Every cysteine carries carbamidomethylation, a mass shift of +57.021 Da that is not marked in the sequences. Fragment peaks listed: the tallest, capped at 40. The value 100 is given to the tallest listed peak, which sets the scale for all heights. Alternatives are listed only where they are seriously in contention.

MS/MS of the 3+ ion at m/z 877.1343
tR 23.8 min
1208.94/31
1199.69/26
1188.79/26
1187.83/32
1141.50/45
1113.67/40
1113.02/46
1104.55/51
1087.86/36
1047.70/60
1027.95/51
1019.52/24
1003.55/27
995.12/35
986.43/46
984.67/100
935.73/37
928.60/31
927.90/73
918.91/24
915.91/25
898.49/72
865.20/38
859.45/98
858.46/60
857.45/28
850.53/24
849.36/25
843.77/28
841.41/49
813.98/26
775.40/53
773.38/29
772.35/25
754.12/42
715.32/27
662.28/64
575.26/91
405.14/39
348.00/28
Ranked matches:
  LVELDATGVNADITITDIISGLGSNK, probability 90%
Chemical formula: C113H193N29O42
Calculated monoisotopic mass: 2628.3858 Da
Precursor mass error: -1.8 ppm
Protein match: Protein zyg-11 homolog B (ZYG11B, Q9C0D3)
Residues: 107-132
Observed mass: 2628.381 Da
Order not fixed by the main ion series: L1-V2, E3-L4, D5-A6, T7-G8, N10-I15, D17-I18, G21-L22, S24-K26
Peak assignments: 348.00 is y3, 405.14 is y4, 575.26 is y6, 662.28 is y7, 775.40 is y8, 813.98 is b16^2, 857.45 is y17-18^2, 898.49 is b9, 915.91 is y18^2, 918.91 is b18-18^2, 927.90 is b18^2, 984.67 is b19^2, 995.12 is y20^2, 1003.55 is y10, 1019.52 is b20-18^2 or b20-17^2, 1027.95 is b20^2, 1047.70 is b21-18^2, 1087.86 is y22^2, 1104.55 is y11, 1113.02 is b22^2, 1141.50 is b23^2, 1199.69 is y12-18, 1208.94 is y24^2

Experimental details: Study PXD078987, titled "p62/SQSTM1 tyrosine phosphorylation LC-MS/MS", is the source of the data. The sample was prepared from Homo sapiens. Sample details: strain: HEK293T; material: cells; genotype: Flag-p62 with wild-type Lck overexpression; treatment: pervanadate; time: 24 h transfection, 20 min pervanadate; extract: anti-Flag immunoprecipitate, in-gel tryptic digest. Proteolysis: trypsin. Which instrument and fragmentation? LTQ Orbitrap Elite and CID. Fragment tolerance: 0.5 m/z.